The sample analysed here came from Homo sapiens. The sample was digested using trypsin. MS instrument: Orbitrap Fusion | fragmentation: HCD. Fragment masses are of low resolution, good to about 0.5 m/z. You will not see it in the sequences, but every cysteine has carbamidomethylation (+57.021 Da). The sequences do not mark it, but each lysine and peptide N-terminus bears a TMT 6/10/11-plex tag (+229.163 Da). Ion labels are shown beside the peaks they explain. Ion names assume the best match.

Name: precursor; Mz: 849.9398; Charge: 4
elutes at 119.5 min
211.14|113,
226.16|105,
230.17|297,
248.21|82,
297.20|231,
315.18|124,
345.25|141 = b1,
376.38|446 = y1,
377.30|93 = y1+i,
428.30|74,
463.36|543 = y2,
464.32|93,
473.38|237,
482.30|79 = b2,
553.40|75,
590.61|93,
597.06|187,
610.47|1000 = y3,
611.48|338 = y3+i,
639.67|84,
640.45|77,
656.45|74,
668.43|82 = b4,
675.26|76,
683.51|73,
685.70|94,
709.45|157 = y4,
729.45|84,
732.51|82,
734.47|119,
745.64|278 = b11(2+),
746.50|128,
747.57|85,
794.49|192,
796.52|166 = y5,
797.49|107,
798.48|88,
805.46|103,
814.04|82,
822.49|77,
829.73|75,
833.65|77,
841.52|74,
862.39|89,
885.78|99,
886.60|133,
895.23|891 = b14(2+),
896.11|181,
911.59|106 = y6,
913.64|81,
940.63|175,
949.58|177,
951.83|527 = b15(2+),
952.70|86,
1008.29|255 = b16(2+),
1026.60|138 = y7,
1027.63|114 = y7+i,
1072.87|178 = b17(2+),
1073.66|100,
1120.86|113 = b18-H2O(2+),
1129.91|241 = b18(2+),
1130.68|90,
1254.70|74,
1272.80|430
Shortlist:
#1 DHSVEPLRDPNPSDLLENLDDSVFSK: 99%
Mods: only the fixed ones | Monoisotopic mass: 3395.7251 Da | Share of listed intensity explained: 53% | Backbone bonds with an ion: 16 of 25 | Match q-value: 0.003 | Organism: Homo sapiens | Residues whose order the peaks leave open: S3-V4, E5-N11, P12-D14